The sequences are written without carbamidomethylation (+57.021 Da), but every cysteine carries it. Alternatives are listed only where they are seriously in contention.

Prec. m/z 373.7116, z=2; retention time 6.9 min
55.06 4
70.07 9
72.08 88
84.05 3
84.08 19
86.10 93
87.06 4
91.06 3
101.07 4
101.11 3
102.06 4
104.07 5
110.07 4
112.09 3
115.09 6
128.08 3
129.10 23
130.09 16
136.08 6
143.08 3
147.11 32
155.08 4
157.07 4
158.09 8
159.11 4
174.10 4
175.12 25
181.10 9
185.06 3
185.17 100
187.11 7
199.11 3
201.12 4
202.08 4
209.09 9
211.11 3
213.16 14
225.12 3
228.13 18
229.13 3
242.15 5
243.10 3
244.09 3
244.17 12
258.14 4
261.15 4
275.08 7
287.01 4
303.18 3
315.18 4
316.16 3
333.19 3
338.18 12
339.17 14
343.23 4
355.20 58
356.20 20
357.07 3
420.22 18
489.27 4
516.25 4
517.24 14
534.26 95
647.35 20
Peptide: VINSSAR [very strong, 99%]
Monoisotopic mass: 745.4083 Da
Precursor mass error: +0.5 ppm
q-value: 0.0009
Measured neutral mass: 745.409 Da
Order taken from the database: S5-A6
Assignments:
185.17  a2
534.26  y5
86.10  imm(L/I)
72.08  imm(V)
175.12  y1
647.35  y6
228.13  int(IN)
420.22  y4
517.24  y5-NH3
213.16  b2
158.09  y1-NH3
87.06  imm(N)
202.08  int(NS)
516.25  y5-H2O
315.18  y3-H2O
316.16  y3-NH3
229.13  y2-NH3
333.19  y3
112.09  imm(R-NH3)

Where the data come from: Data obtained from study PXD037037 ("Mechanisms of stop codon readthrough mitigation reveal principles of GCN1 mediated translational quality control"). Species listed for the study: Caenorhabditis elegans and Homo sapiens. The enzyme used for digestion was trypsin. Instrument: Q Exactive HF; fragmentation: HCD.